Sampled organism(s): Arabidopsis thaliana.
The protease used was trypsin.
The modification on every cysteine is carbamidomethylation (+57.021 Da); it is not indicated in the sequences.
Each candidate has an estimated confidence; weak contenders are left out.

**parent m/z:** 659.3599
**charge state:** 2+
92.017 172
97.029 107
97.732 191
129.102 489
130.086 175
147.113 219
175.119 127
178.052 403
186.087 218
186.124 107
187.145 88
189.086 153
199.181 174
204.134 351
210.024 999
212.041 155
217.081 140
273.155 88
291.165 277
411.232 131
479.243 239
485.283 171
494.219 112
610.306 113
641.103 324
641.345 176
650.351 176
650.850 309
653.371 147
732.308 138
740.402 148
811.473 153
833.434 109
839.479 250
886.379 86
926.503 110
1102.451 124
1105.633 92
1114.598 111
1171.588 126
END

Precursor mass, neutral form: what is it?
It is 1316.705 Da, since (m/z − 1.00728) × 2 gives that value.

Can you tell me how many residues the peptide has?
Peptide length = 14 residues.

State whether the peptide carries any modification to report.
Nope.

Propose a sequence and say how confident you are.
RAGSLPASVSTSGK, very high

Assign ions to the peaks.
y1	147.113
y2	204.134
y3	291.165
y5	479.243
y9	833.434
b5	485.283
b7	653.371
b8	740.402
b9	839.479
b10	926.503
b13	1171.588
y1-H2O	129.102
y1-NH3	130.086
y2-H2O	186.124
y3-H2O	273.155
b9-H2O 2+	411.232
a9	811.473
precursor-H2O 2+	650.351
precursor-NH3 2+	650.850

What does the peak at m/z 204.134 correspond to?
m/z 204.134 is labelled y2, which refers to the last 2 residues (GK), charge 1+.